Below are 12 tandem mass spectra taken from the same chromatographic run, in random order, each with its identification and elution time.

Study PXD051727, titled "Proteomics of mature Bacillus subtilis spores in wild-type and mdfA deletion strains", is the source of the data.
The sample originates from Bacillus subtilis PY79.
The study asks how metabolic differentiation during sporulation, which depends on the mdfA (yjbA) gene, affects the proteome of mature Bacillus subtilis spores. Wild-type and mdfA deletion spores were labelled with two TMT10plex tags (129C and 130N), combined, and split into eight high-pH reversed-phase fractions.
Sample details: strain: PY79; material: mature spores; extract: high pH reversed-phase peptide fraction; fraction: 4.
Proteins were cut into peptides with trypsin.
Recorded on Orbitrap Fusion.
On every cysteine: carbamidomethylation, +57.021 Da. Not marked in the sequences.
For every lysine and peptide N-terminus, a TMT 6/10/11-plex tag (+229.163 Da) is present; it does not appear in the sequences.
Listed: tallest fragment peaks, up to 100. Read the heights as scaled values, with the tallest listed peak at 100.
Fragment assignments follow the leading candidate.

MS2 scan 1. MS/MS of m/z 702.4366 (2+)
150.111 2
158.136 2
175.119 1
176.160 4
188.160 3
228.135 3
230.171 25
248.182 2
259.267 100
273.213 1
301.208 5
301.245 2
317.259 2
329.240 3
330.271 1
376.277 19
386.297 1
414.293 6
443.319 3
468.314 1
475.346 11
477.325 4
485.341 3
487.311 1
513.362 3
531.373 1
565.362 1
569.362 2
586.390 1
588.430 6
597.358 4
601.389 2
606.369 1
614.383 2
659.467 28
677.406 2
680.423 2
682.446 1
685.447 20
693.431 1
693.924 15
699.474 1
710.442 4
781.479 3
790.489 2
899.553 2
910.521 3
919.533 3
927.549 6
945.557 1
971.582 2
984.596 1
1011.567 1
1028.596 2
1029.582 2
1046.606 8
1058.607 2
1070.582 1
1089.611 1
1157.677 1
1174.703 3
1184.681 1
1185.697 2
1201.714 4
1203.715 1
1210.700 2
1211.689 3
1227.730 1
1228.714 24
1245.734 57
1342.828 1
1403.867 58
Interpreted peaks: 376.277 = y1 +K, 477.325 = y2 +T, 606.369 = y3 +E, 677.406 = y4 +A, 790.489 = y5 +I, 919.533 = y6 +E, 329.240 = b1 +V, 485.341 = b2 +R, 614.383 = b3 +E, 927.549 = b6 +IAE, 1028.596 = b7 +T, 1058.607 = y7-NH3, 468.314 = b2-NH3, 597.358 = b3-NH3, 710.442 = b4-NH3, 781.479 = b5-NH3, 910.521 = b6-NH3, 1011.567 = b7-NH3, 301.245 = a1, 586.390 = a3, 899.553 = a6, 693.431 = precursor-H2O^2, 693.924 = precursor-NH3^2, 1403.867 = precursor, 230.171 = tag ion
Rank 1: VREIAETK
Posterior probability: 99%
Elution time: 31.3 minutes

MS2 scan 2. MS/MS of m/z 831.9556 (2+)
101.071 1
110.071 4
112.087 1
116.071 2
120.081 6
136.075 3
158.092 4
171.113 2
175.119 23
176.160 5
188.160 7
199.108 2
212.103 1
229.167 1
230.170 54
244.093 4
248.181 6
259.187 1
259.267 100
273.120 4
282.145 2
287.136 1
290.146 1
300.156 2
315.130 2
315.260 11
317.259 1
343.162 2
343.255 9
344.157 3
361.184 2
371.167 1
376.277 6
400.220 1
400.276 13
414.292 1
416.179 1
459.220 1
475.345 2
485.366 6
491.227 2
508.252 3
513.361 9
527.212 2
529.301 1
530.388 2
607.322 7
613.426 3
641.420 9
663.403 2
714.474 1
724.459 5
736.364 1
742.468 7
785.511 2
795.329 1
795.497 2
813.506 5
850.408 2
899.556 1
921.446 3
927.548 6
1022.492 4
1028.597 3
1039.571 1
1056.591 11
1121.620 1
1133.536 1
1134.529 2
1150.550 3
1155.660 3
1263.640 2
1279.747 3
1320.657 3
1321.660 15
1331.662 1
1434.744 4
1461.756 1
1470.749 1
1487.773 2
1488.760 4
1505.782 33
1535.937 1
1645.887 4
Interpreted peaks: 175.119 = y1 +R, 290.146 = y2 +D, 361.184 = y3 +A, 508.252 = y4 +F, 607.322 = y5 +V, 736.364 = y6 +E, 850.408 = y7 +N, 921.446 = y8 +A, 1022.492 = y9 +T, 1150.550 = y10 +Q, 1263.640 = y11 +L, 1320.657 = y12 +G, 343.255 = b1 +I, 400.276 = b2 +G, 513.361 = b3 +L, 641.420 = b4 +Q, 742.468 = b5 +T, 813.506 = b6 +A, 927.548 = b7 +N, 1056.591 = b8 +E, 1155.660 = b9 +V, 158.092 = y1-NH3, 273.120 = y2-NH3, 344.157 = y3-NH3, 491.227 = y4-NH3, 724.459 = b5-H2O, 795.497 = b6-H2O, 1039.571 = b8-NH3, 315.260 = a1, 485.366 = a3, 613.426 = a4, 714.474 = a5, 785.511 = a6, 899.556 = a7, 1028.597 = a8, 287.136 = int(TAN), 315.130 = int(ANE), 343.162 = int(NEV), 400.220 = int(GLQT), 416.179 = int(TANE), 101.071 = Q immonium, 112.087 = R-NH3 immonium, 120.081 = F immonium, 230.170 = tag ion
Rank 1: IGLQTANEVFADR
Posterior probability: 99%
Elution time: 67.1 minutes

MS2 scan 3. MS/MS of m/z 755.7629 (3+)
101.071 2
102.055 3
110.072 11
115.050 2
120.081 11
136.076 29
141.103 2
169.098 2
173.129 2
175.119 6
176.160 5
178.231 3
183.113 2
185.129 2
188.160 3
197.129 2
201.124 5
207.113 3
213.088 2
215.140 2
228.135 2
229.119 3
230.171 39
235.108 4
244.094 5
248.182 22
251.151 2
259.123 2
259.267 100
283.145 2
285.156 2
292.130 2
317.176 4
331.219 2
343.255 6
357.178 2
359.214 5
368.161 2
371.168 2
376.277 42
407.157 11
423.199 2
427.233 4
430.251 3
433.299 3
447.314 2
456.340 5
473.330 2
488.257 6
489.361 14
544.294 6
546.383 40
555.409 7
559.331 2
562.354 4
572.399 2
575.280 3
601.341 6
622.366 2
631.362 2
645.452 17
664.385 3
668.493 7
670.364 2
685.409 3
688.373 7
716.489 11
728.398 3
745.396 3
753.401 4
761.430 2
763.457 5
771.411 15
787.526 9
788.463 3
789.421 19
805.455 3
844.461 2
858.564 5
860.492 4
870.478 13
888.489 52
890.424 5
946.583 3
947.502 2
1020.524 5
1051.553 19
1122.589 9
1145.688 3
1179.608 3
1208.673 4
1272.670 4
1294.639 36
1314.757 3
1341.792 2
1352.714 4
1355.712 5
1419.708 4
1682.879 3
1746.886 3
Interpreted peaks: 376.277 = y1 +K, 489.361 = y2 +L, 546.383 = y3 +G, 645.452 = y4 +V, 716.489 = y5 +A, 787.526 = y6 +A, 858.564 = y7 +A, 359.214 = b1 +E, 488.257 = b2 +E, 601.341 = b3 +I, 688.373 = b4 +S, 789.421 = b5 +T, 888.489 = b6 +V, 1051.553 = b7 +Y, 1122.589 = b8 +A, 1179.608 = b9 +G, 1294.639 = b10 +D, 670.364 = b4-H2O, 771.411 = b5-H2O, 870.478 = b6-H2O, 331.219 = a1, 761.430 = a5, 860.492 = a6, 173.129 = int(IS-CO), 183.113 = int(IS-H2O), 185.129 = int(IA), 201.124 = int(IS), 207.113 = int(YA-CO), 228.135 = int(AVG), 229.119 = int(DI), 235.108 = int(YA), 244.094 = int(AGD), 292.130 = int(YAG), 357.178 = int(AGDI), 407.157 = int(YAGD), 102.055 = E immonium, 136.076 = Y immonium, 230.171 = tag ion
Rank 1: EEISTVYAGDIAAAVGLK
Posterior probability: 99%
Elution time: 92.3 minutes

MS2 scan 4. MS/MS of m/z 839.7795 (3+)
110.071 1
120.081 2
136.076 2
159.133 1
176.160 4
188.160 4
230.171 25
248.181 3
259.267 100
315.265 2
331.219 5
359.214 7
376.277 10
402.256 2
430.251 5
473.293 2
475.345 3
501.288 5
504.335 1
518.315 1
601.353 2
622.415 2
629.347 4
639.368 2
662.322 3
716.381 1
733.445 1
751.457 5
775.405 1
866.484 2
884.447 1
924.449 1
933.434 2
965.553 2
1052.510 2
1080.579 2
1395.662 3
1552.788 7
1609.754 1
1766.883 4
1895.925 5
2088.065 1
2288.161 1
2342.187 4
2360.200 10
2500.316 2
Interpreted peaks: 376.277 = y1 +K, 475.345 = y2 +V, 622.415 = y3 +F, 751.457 = y4 +E, 866.484 = y5 +D, 965.553 = y6 +V, 1080.579 = y7 +D, 359.214 = b1 +E, 430.251 = b2 +A, 501.288 = b3 +A, 629.347 = b4 +Q, 716.381 = b5 +S, 933.434 = b7 +CG, 1552.788 = b10 +FKD, 1766.883 = b12 +VD, 1895.925 = b13 +E, 733.445 = y4-H2O, 331.219 = a1, 402.256 = a2, 473.293 = a3, 601.353 = a4, 120.081 = F immonium, 230.171 = tag ion
Rank 1: EAAQSCGFKDVDEFVK
Posterior probability: 99%
Elution time: 62.4 minutes

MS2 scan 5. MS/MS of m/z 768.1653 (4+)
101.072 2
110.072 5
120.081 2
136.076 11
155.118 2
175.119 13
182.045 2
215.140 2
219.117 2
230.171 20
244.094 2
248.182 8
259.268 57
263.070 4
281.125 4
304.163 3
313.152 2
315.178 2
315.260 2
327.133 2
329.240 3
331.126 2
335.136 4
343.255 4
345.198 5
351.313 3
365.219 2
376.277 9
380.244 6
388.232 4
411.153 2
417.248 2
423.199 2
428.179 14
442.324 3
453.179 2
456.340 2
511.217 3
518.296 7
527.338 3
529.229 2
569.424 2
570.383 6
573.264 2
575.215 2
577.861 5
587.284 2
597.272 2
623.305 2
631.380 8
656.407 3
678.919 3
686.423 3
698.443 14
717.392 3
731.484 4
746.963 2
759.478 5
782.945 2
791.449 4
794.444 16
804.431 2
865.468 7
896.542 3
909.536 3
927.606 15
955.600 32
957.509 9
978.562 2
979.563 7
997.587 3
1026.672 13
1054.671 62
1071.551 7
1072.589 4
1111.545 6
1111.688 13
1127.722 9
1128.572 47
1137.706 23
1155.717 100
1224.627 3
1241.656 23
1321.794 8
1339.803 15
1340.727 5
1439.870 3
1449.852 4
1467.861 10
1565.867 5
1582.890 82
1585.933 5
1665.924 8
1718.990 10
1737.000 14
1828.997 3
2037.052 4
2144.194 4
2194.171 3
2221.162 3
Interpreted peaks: 175.119 = y1 +R, 304.163 = y2 +E, 417.248 = y3 +L, 518.296 = y4 +T, 631.380 = y5 +L, 794.444 = y6 +Y, 957.509 = y7 +Y, 1071.551 = y8 +N, 1128.572 = y9 +G, 1241.656 = y10 +L, 1340.727 = y11 +V, 345.198 = b1 +D, 759.478 = b3 +GK, 380.244 = b3^2, 955.600 = b5 +PV, 1054.671 = b6 +V, 1155.717 = b7 +T, 1339.803 = b9 +PS, 1467.861 = b10 +Q, 1582.890 = b11 +D, 865.468 = b12^2 +M[Oxidation], 1828.997 = b13 +V, 1111.545 = y9-NH3, 1224.627 = y10-NH3, 1137.706 = b7-H2O, 1321.794 = b9-H2O, 1449.852 = b10-H2O, 1565.867 = b11-NH3, 782.945 = b11-H2O^2, 1665.924 = b12-CH4SO, 731.484 = a3, 927.606 = a5, 1026.672 = a6, 1127.722 = a7, 1439.870 = a10, 215.140 = int(LT), 244.094 = int(QD), 263.070 = int(DM[Oxidation]), 313.152 = int(PSQ), 327.133 = int(YY), 331.126 = int(SQD), 335.136 = int(GNY), 428.179 = int(PSQD), 575.215 = int(PSQDM[Oxidation]), 101.072 = Q immonium, 136.076 = Y immonium, 230.171 = tag ion
Rank 1: DGKPVVTPSQDM[Oxidation]VLGNYYLTLER
Posterior probability: 99%
Elution time: 73.6 minutes

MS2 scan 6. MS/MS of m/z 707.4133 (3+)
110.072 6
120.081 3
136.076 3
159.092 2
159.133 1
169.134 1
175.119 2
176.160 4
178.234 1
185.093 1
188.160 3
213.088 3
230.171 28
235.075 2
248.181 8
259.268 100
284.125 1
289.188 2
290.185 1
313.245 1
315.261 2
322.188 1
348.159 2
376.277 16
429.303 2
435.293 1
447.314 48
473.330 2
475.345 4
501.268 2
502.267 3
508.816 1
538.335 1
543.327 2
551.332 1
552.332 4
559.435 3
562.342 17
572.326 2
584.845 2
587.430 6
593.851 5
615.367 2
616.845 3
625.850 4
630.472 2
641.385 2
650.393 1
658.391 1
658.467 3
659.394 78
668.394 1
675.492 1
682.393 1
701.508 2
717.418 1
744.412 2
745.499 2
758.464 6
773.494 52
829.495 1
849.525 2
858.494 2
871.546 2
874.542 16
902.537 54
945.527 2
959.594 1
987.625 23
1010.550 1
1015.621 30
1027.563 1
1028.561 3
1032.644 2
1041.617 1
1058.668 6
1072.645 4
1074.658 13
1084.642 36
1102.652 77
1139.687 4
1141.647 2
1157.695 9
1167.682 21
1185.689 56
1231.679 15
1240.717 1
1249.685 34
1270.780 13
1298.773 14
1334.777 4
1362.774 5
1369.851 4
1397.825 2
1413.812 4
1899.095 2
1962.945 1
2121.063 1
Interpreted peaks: 376.277 = y1 +K, 447.314 = y2 +A, 562.342 = y3 +D, 659.394 = y4 +P, 758.464 = y5 +V, 871.546 = y6 +L, 587.430 = b1 +K, 658.467 = b2 +A, 773.494 = b3 +D, 902.537 = b4 +E, 1015.621 = b5 +I, 1102.652 = b6 +S, 1249.685 = b7 +M[Oxidation], 1362.774 = b8 +L, 429.303 = y2-H2O, 641.385 = y4-H2O, 1041.617 = y8-CH4SO, 1084.642 = b6-H2O, 1185.689 = b7-CH4SO, 1231.679 = b7-H2O, 1298.773 = b8-CH4SO, 559.435 = a1, 630.472 = a2, 745.499 = a3, 874.542 = a4, 987.625 = a5, 1074.658 = a6, 1334.777 = a8, 185.093 = int(PD-CO), 213.088 = int(PD), 235.075 = int(SM[Oxidation]), 284.125 = int(PDA), 348.159 = int(ISM[Oxidation]), 230.171 = tag ion
Rank 1: KADEISM[Oxidation]LVPDAK
Posterior probability: 99%
Elution time: 59.8 minutes

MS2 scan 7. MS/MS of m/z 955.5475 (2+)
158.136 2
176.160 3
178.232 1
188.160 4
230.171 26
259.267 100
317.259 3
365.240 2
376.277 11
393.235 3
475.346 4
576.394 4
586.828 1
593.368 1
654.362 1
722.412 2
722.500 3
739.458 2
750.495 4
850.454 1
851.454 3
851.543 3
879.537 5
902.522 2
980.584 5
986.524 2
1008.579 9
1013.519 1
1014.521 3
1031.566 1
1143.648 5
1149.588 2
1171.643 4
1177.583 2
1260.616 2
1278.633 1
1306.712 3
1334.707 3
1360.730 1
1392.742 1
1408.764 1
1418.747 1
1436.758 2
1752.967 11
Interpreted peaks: 376.277 = y1 +K, 475.346 = y2 +V, 576.394 = y3 +T, 739.458 = y4 +Y, 902.522 = y5 +Y, 1031.566 = y6 +E, 393.235 = b1 +Y, 750.495 = b2 +K, 879.537 = b3 +E, 1008.579 = b4 +E, 1171.643 = b5 +Y, 1334.707 = b6 +Y, 365.240 = a1, 722.500 = a2, 851.543 = a3, 980.584 = a4, 1143.648 = a5, 1306.712 = a6, 230.171 = tag ion
Rank 1: YKEEYYTVK
Posterior probability: 99%
Elution time: 42.7 minutes

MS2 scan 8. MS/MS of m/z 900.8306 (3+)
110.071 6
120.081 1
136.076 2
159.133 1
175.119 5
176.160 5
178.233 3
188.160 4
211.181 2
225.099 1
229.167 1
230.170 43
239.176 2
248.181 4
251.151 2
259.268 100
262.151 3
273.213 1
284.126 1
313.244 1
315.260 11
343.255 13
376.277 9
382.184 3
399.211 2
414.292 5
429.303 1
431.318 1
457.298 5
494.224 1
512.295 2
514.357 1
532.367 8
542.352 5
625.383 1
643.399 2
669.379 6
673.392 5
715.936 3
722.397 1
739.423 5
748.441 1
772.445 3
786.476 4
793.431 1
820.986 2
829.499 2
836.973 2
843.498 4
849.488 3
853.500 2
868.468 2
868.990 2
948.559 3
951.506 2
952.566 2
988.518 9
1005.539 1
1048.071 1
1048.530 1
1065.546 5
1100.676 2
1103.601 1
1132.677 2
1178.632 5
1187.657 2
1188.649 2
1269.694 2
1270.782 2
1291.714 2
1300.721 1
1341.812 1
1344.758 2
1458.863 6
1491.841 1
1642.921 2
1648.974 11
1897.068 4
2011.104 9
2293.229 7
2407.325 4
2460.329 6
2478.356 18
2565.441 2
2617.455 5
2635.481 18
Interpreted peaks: 175.119 = y1 +R, 262.151 = y2 +S, 399.211 = y3 +H, 512.295 = y4 +L, 625.383 = y5 +I, 739.423 = y6 +N, 868.468 = y7 +E, 343.255 = b1 +I, 414.292 = b2 +A, 542.352 = b3 +Q, 643.399 = b4 +T, 772.445 = b5 +E, 988.518 = b7 +TD, 673.392 = b8^2 +K, 1458.863 = b9 +L, 786.476 = b10^2 +L, 843.498 = b11^2 +N, 382.184 = y3-NH3, 722.397 = y6-NH3, 951.506 = y8-CH4SO, 1065.546 = y9-CH4SO, 1178.632 = y10-CH4SO, 1291.714 = y11-CH4SO, 1648.974 = y12-CH4SO, 315.260 = a1, 514.357 = a3, 110.071 = H immonium, 230.170 = tag ion
Rank 1: IAQTETDKLLNM[Oxidation]ENILHSR
Posterior probability: 99%
Elution time: 65.0 minutes

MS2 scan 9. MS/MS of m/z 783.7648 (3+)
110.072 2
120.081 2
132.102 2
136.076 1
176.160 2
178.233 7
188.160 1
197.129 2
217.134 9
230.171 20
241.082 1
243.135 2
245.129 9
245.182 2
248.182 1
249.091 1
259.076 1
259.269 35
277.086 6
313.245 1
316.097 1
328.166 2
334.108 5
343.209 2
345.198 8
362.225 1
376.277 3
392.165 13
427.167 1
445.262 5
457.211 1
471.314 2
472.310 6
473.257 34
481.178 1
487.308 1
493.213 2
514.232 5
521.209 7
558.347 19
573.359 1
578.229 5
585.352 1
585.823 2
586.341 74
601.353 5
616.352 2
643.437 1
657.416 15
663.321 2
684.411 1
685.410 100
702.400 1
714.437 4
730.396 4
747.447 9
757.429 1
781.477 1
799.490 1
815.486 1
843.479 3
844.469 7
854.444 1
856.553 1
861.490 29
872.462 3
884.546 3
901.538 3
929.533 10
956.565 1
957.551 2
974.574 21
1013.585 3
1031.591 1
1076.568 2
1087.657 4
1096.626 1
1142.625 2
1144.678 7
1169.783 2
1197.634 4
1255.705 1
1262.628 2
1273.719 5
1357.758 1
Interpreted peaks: 132.102 = y1 +I, 747.447 = y4 +KEE, 861.490 = y5 +N, 974.574 = y6 +L, 1087.657 = y7 +L, 1144.678 = y8 +G, 1273.719 = y9 +E, 345.198 = b1 +D, 473.257 = b2 +Q, 586.341 = b3 +L, 685.410 = b4 +V, 929.533 = b6 +PF, 1076.568 = b7 +M[Oxidation], 1262.628 = b9 +EG, 243.135 = y2-H2O, 843.479 = y5-H2O, 844.469 = y5-NH3, 956.565 = y6-H2O, 957.551 = y6-NH3, 1255.705 = y9-H2O, 445.262 = a2, 558.347 = a3, 657.416 = a4, 901.538 = a6, 197.129 = int(VP), 217.134 = int(PF-CO), 245.129 = int(PF), 249.091 = int(M[Oxidation]E-CO), 259.076 = int(M[Oxidation]E-H2O), 277.086 = int(M[Oxidation]E), 316.097 = int(M[Oxidation]EG-H2O), 334.108 = int(M[Oxidation]EG), 392.165 = int(PFM[Oxidation]), 472.310 = int(NK), 481.178 = int(FM[Oxidation]EG), 487.308 = int(KE), 521.209 = int(PFM[Oxidation]E), 578.229 = int(PFM[Oxidation]EG), 601.353 = int(NKE), 616.352 = int(KEE), 714.437 = int(LNKE), 730.396 = int(NKEE), 120.081 = F immonium, 230.171 = tag ion
Rank 1: DQLVPFM[Oxidation]EGLLNKEEI
Posterior probability: 99%
Elution time: 90.9 minutes

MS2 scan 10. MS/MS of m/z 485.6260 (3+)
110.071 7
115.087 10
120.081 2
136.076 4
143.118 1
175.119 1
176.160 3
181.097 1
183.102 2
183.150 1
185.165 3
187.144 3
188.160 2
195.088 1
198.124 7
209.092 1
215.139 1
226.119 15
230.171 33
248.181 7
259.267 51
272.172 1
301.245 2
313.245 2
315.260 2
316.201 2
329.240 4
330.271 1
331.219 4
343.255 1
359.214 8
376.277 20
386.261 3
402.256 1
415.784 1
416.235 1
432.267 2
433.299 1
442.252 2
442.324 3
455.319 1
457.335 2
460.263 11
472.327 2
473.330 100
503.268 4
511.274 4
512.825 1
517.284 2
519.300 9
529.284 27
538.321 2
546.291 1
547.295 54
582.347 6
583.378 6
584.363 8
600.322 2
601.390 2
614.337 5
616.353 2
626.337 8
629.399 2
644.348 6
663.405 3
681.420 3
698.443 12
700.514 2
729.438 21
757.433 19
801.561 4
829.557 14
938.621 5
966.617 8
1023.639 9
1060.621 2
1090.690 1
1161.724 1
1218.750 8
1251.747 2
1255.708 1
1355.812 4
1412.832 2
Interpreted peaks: 376.277 = y1 +K, 473.330 = y2 +P, 601.390 = y3 +Q, 698.443 = y4 +P, 359.214 = b1 +E, 460.263 = b2 +T, 547.295 = b3 +S, 644.348 = b4 +P, 757.433 = b5 +I, 455.319 = y2-H2O, 583.378 = y3-H2O, 584.363 = y3-NH3, 681.420 = y4-NH3, 442.252 = b2-H2O, 529.284 = b3-H2O, 626.337 = b4-H2O, 331.219 = a1, 432.267 = a2, 519.300 = a3, 616.353 = a4, 729.438 = a5, 198.124 = int(PQ-CO), 226.119 = int(PQ), 230.171 = tag ion
Rank 1: ETSPIPQPK
Posterior probability: 99%
Elution time: 39.1 minutes

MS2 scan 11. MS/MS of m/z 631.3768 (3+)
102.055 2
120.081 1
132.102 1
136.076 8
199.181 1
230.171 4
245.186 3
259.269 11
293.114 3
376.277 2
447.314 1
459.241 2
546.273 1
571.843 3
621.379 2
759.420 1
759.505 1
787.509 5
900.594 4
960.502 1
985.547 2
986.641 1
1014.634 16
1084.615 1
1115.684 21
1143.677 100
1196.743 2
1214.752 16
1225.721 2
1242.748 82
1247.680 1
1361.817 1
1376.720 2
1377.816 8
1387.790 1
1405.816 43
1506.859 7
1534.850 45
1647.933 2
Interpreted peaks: 132.102 = y1 +L, 245.186 = y2 +L, 787.509 = b3 +AKE, 900.594 = b4 +L, 1014.634 = b5 +N, 1143.677 = b6 +E, 1242.748 = b7 +V, 1405.816 = b8 +Y, 1534.850 = b9 +E, 1647.933 = b10 +L, 1225.721 = b7-NH3, 1387.790 = b8-H2O, 759.420 = b9-NH3^2, 986.641 = a5, 1115.684 = a6, 1214.752 = a7, 1377.816 = a8, 1506.859 = a9, 293.114 = int(YE), 102.055 = E immonium, 136.076 = Y immonium, 230.171 = tag ion
Rank 1: AKELNEVYELLL
Posterior probability: 99%
Elution time: 101.0 minutes

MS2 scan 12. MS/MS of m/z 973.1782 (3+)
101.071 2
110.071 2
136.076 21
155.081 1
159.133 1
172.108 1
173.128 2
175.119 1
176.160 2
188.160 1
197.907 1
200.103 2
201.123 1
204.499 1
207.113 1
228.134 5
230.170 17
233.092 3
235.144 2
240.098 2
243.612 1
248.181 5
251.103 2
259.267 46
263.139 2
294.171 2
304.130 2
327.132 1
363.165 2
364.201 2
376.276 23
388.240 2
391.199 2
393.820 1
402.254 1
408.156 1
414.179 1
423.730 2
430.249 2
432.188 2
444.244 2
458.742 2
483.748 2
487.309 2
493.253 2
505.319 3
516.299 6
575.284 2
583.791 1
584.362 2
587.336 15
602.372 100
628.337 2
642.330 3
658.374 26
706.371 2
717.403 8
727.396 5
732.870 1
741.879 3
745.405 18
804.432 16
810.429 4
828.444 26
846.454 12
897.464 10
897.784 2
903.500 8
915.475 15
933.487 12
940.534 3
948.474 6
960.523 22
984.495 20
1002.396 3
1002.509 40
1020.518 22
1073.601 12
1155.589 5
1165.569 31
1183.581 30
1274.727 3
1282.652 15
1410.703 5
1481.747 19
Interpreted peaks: 376.276 = y1 +K, 505.319 = y2 +E, 602.372 = y3 +P, 717.403 = y4 +D, 804.432 = y5 +S, 903.500 = y6 +V, 960.523 = y7 +G, 1073.601 = y8 +I, 388.240 = b2 +SA, 516.299 = b3 +Q, 587.336 = b4 +A, 658.374 = b5 +A, 745.405 = b6 +S, 846.454 = b7 +T, 933.487 = b8 +S, 1020.518 = b9 +S, 1183.581 = b10 +Y, 1282.652 = b11 +V, 1410.703 = b12 +Q, 1481.747 = b13 +A, 487.309 = y2-H2O, 584.362 = y3-H2O, 727.396 = b6-H2O, 828.444 = b7-H2O, 915.475 = b8-H2O, 1002.509 = b9-H2O, 1165.569 = b10-H2O, 1155.589 = a10, 172.108 = int(AQ-CO), 173.128 = int(SI-CO), 200.103 = int(AQ), 201.123 = int(SI), 228.134 = int(VQ), 233.092 = int(SY-H2O), 235.144 = int(YV-CO), 251.103 = int(SY), 263.139 = int(YV), 363.165 = int(QAY), 391.199 = int(YVQ), 101.071 = Q immonium, 136.076 = Y immonium, 230.170 = tag ion
Rank 1: SAQAASTSSYVQAYSIIGVSDPEK
Posterior probability: 99%
Elution time: 116.3 minutes